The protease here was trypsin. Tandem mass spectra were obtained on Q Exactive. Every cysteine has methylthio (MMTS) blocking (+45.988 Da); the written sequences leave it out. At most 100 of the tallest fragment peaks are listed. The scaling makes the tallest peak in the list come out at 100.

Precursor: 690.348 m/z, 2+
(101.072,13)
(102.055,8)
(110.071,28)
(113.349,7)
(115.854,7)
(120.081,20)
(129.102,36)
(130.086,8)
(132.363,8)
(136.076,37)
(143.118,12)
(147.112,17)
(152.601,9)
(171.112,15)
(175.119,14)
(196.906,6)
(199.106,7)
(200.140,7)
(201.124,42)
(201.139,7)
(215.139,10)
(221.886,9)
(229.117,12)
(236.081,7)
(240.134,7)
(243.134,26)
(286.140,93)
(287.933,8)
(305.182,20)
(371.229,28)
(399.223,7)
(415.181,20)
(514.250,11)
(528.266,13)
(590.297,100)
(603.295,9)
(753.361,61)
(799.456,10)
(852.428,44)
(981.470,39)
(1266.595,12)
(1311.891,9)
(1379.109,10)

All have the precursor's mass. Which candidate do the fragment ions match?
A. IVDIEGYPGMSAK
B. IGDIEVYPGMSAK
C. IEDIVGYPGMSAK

B.

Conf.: 99%
Fragment assignments: immonium E at 102.055, y1-H2O at 129.102, y1-NH3 at 130.086, immonium Y at 136.076, a2 at 143.118, y1 at 147.112, b2 at 171.112, y2-H2O at 200.140, y2-NH3 at 201.124, int. IE-CO at 215.139, int. DI at 229.117, int. IE at 243.134, b3 at 286.140, y3 at 305.182, a4 at 371.229, b4 at 399.223, int. GDIE at 415.181, b5 at 528.266, y6 at 590.297, y7 at 753.361, y8 at 852.428, y9 at 981.470, y12 at 1266.595